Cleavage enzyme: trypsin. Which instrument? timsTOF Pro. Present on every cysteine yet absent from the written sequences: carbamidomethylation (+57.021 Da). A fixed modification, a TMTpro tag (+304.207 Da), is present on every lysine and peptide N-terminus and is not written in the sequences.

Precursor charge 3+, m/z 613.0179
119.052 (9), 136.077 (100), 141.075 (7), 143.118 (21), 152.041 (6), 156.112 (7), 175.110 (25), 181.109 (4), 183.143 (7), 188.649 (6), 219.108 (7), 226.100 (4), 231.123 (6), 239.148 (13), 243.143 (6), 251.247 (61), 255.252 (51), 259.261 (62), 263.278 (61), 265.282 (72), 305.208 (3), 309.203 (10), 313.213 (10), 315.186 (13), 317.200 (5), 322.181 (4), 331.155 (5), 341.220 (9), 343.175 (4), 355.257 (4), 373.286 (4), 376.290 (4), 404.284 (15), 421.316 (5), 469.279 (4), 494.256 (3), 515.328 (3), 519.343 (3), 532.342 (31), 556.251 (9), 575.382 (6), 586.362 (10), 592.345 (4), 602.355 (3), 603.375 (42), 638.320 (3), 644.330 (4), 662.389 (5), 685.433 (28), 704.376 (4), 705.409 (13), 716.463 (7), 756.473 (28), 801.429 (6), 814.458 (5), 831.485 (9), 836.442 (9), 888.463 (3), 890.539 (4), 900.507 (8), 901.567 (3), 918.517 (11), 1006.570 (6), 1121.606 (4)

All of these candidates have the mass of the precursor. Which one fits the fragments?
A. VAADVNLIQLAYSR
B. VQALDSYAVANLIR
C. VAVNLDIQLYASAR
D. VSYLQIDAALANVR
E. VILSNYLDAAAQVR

B.

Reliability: 0.99
Ion assignments: 136.077 (imm(Y)), 341.220 (internal NLI), 376.290 (a1), 404.284 (b1), 515.328 (y4), 532.342 (b2), 575.382 (a3), 586.362 (y5), 603.375 (b3), 685.433 (y6), 716.463 (b4), 756.473 (y7), 814.458 (b5-NH3), 831.485 (b5), 900.507 (b6-H2O), 918.517 (b6), 1006.570 (y9), 1121.606 (y10)